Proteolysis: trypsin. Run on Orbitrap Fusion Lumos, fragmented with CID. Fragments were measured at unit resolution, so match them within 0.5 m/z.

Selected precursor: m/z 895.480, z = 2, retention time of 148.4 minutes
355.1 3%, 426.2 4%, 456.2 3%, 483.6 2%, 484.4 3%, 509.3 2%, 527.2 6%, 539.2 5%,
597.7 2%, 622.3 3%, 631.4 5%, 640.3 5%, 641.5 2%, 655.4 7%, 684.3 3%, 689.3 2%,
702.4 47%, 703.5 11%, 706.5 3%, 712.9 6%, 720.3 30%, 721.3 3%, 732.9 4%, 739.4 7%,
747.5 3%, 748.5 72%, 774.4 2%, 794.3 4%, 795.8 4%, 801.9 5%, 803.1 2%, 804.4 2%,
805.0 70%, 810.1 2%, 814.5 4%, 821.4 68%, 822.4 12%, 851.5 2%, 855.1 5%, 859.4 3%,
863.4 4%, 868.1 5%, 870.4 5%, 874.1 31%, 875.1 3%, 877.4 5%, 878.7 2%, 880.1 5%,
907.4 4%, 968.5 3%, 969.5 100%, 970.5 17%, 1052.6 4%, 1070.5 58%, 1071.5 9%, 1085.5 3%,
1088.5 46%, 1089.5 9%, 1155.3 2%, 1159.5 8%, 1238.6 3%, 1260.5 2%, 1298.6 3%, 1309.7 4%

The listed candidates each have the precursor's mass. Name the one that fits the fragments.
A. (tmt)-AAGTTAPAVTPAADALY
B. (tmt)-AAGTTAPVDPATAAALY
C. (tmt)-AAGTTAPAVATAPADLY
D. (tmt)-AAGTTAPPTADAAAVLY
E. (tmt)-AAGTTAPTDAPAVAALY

Answer: A ((tmt)-AAGTTAPAVTPAADALY).

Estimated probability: 99%
Interpreted peaks:
631.4,b5+
684.3,b6-H2O+
702.4,b6+
703.5,b6+ 13C
720.3,y7+
721.3,y7+ 13C
821.4,y8+
822.4,y8+ 13C
870.4,b8+
969.5,b9+
970.5,b9+ 13C
1052.6,b10-H2O+
1070.5,b10+
1071.5,b10+ 13C
1088.5,y11+
1089.5,y11+ 13C
1159.5,y12+
1238.6,b12+
1309.7,b13+